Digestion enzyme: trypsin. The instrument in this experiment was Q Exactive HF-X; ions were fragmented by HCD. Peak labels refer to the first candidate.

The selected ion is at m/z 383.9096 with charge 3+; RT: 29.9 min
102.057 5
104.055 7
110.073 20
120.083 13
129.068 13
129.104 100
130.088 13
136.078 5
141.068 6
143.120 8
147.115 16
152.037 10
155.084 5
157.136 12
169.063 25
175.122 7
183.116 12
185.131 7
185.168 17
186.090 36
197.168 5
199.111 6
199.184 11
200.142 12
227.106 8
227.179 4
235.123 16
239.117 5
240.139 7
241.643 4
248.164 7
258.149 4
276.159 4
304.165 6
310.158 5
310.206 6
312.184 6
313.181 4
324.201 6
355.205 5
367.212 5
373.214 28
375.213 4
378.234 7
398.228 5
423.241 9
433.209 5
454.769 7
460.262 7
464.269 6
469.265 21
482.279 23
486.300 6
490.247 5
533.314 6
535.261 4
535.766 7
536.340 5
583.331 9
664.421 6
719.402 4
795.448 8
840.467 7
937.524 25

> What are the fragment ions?
147.115 y1, 276.159 y2, 373.214 y3, 486.300 y4, 312.184 y5^2+, 795.448 y7, 398.228 y7^2+, 454.769 y8^2+, 664.421 b6, 129.104 y1-H2O, 130.088 y1-NH3, 258.149 y2-H2O, 355.205 y3-H2O, 324.201 b6-NH3^2+, 378.234 parent-NH3^3+, 310.158 int. ATH, 423.241 int. IATH, 102.057 immonium E, 110.073 immonium H

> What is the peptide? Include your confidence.
KLIATHIPEK - 99%
Probable co-eluting peptide: GQVIAKPGSITPHTK [z=4] - 186.090 b2, 248.164 y2, 482.279 y4, 583.331 y5, 840.467 y8, 937.524 y9